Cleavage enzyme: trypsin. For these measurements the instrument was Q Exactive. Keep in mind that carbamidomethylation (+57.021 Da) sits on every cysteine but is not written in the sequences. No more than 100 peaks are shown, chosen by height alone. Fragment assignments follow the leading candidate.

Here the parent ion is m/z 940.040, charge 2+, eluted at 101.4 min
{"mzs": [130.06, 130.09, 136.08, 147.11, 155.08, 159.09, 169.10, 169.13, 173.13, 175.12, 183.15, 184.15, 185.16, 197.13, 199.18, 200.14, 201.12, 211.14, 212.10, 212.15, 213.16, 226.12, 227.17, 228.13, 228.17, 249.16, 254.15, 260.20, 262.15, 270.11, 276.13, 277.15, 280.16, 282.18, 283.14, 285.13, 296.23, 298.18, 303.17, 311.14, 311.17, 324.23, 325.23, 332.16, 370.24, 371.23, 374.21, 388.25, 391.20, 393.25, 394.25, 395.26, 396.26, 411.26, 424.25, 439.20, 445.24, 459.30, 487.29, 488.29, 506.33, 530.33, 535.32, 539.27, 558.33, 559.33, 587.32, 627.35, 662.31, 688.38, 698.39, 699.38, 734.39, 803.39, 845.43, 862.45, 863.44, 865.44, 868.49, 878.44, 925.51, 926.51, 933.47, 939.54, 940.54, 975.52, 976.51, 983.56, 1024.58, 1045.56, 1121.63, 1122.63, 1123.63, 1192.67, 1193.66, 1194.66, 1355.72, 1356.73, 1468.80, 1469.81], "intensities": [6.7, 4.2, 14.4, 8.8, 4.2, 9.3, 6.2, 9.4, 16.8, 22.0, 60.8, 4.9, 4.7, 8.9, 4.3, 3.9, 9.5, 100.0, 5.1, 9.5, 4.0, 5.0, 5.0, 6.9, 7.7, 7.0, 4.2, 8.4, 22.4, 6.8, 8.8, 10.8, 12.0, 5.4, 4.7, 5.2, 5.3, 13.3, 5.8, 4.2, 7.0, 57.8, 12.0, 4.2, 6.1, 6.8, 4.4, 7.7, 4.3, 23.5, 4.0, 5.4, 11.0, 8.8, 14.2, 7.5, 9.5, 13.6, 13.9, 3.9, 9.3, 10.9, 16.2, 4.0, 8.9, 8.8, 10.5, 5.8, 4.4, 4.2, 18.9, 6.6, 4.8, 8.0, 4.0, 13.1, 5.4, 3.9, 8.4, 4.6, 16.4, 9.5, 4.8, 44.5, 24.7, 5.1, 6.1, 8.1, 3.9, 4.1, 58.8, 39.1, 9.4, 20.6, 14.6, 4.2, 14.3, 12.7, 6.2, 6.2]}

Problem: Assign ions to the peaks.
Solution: 147.11 [y1]; 260.20 [y2]; 388.25 [y3]; 535.32 [y4]; 698.39 [y5]; 868.49 [y7]; 925.51 [y8]; 1024.58 [y9]; 1121.63 [y10]; 1192.67 [y11]; 1355.72 [y12]; 1468.80 [y13]; 201.12 [b2]; 298.18 [b3]; 411.26 [b4]; 130.09 [y1-NH3]; 370.24 [y3-H2O]; 371.23 [y3-NH3]; 280.16 [b3-H2O]; 393.25 [b4-H2O]; 506.33 [b5-H2O]; 173.13 [a2]; 228.13 [int GGI]; 254.15 [int PVG]; 311.17 [int PVGG]; 324.23 [int IPL]; 332.16 [int YAP]; 391.20 [int GGIY]; 424.25 [int PVGGI]; 439.20 [int YFQ]; 445.24 [int LYAP]; 487.29 [int PLLY]; 558.33 [int PLLYA]; 587.32 [int PVGGIY]; 136.08 [immonium Y]; 325.23 [int IPL M+1]; 394.25 [b4-H2O M+1]; 488.29 [int PLLY M+1]; 699.38 [y5 M+1]; 926.51 [y8 M+1]; 1122.63 [y10 M+1]; 1123.63 [y10 M+2]; 1193.66 [y11 M+1]; 1194.66 [y11 M+2]; 1356.73 [y12 M+1]; 1469.81 [y13 M+1]

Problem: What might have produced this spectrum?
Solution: SIPLLYAPVGGIYFQIK [very strong, 99%]